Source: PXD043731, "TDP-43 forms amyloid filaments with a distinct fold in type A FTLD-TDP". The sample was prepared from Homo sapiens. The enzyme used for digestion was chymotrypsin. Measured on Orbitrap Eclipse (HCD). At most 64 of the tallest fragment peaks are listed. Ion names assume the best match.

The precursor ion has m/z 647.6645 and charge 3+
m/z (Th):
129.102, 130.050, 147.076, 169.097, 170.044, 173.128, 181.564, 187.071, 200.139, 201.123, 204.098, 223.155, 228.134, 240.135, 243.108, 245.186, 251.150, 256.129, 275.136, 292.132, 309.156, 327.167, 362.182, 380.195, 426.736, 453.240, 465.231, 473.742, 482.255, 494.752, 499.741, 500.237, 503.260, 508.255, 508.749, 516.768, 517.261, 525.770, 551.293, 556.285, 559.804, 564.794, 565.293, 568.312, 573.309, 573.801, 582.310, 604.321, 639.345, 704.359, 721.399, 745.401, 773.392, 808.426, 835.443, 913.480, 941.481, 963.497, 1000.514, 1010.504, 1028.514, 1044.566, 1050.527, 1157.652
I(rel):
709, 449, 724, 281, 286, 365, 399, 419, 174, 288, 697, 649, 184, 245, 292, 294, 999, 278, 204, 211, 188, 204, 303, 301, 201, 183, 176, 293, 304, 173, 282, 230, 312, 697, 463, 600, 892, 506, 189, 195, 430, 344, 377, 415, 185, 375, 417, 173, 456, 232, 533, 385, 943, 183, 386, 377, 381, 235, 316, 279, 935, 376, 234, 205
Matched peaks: y_1-NH3 130.050, y_1 147.076, b_2-H2O 169.097, y_2-NH3 187.071, y_2 204.098, int APA 240.135, int SAP 256.129, y_3 275.136, int SAPA 327.167, b_16-H2O^2+ 704.359, a_8 745.401, b_8 773.392, y_11 913.480, b_10 941.481, y_12 1000.514, b_11-H2O 1010.504, b_11 1028.514
What it could be: {"SVGRQSSAPASPAASAAGLAGQ": "90%"}
Monoisotopic mass: 1939.9712 Da | Explained intensity: 31% | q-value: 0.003